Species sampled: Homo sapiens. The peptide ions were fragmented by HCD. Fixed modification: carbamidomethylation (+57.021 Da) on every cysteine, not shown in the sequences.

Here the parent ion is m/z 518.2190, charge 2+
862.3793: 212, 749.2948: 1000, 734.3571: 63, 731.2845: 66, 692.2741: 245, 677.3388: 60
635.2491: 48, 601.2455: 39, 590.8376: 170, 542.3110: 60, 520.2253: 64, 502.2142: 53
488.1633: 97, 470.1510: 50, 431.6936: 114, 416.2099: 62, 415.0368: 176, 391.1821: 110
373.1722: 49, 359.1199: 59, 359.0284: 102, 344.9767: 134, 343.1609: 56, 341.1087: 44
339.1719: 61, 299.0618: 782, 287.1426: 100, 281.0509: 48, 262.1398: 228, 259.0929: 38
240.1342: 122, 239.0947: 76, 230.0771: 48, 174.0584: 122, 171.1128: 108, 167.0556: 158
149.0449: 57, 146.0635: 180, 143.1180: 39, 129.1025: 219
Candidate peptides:
1) (ac)-MLGGDEEKD (very strong, 99%)
Modified residues: acetylation on the N-terminus | Chemical formula: C41H66N10O19S | Calculated monoisotopic mass: 1034.4226 Da | Error: +0.8 ppm | Intensity explained: 53% | Protein match: Complexin-1 (CPLX1, O14810) | Protein positions: 19-27 | Organism: Homo sapiens | Residues the ladder does not order: K8-D9
Peak annotations:
862.3793: 212 <y8>, 749.2948: 1000 <y7>, 734.3571: 63 <?>, 731.2845: 66 <y7-H2O>, 692.2741: 245 <y6>, 677.3388: 60 <?>
635.2491: 48 <y5>, 601.2455: 39 <?>, 590.8376: 170 <?>, 542.3110: 60 <?>, 520.2253: 64 <y4>, 502.2142: 53 <y4-H2O>
488.1633: 97 <?>, 470.1510: 50 <?>, 431.6936: 114 <y8^2>, 416.2099: 62 <?>, 415.0368: 176 <?>, 391.1821: 110 <y3>
373.1722: 49 <y3-H2O>, 359.1199: 59 <int GGDE>, 359.0284: 102 <?>, 344.9767: 134 <?>, 343.1609: 56 <int LGGD>, 341.1087: 44 <?>
339.1719: 61 <?>, 299.0618: 782 <?>, 287.1426: 100 <b2>, 281.0509: 48 <?>, 262.1398: 228 <y2>, 259.0929: 38 <int EE>
240.1342: 122 <?>, 239.0947: 76 <?>, 230.0771: 48 <int GGD>, 174.0584: 122 <b1>, 171.1128: 108 <int LG>, 167.0556: 158 <?>
149.0449: 57 <?>, 146.0635: 180 <a1>, 143.1180: 39 <int LG-CO>, 129.1025: 219 <?>